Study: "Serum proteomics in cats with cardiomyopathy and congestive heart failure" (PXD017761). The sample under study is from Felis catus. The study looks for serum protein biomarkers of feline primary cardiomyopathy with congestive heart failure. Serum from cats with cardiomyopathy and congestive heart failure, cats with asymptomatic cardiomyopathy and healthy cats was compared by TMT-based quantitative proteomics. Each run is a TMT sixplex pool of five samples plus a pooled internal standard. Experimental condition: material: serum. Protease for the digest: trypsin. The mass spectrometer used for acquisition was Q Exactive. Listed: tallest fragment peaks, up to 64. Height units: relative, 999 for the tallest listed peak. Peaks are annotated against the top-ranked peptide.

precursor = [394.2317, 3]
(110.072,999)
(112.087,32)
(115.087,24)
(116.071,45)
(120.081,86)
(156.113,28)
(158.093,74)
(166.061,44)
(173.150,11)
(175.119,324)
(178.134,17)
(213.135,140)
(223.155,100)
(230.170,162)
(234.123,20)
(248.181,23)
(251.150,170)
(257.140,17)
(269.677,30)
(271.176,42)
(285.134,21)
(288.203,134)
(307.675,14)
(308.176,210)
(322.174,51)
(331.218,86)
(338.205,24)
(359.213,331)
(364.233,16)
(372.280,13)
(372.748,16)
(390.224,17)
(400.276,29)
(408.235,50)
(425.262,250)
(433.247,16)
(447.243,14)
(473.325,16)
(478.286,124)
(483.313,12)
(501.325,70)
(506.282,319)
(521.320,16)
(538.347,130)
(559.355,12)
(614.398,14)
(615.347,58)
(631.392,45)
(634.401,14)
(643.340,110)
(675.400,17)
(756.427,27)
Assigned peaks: y1 +R = 175.119; y2 +L = 288.203; y3 +H = 425.262; y3++ = 213.135; y4 +L = 538.347; y4++ = 269.677; y5 +H = 675.400; y5++ = 338.205; b1 +(+229.16)-E = 359.213; b2 +F = 506.282; b3 +H = 643.340; b3++ = 322.174; b4 +L = 756.427; b5++ +H = 447.243; y1-NH3 = 158.093; y2-NH3 = 271.176; y3-NH3 = 408.235; y4-NH3 = 521.320; a1 = 331.218; a2 = 478.286; a3 = 615.347; int(HL-CO) = 223.155; int(HL) = 251.150; int(FH-CO) = 257.140; int(FH) = 285.134; int(LHL) = 364.233; imm(H) = 110.072; imm(R-NH3) = 112.087; imm(F) = 120.081; cleaved tag = 230.170
First choice: (+229.16)-EFHLHLR - secure, 99%
Modifications: a TMT 6/10/11-plex tag on the N-terminus; Molecular formula: C52[13C]4H86N15[15N]O12; Calculated monoisotopic mass: 1179.6716 Da; Bond coverage: 6 of 6; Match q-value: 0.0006; Order not fixed by the main ion series: none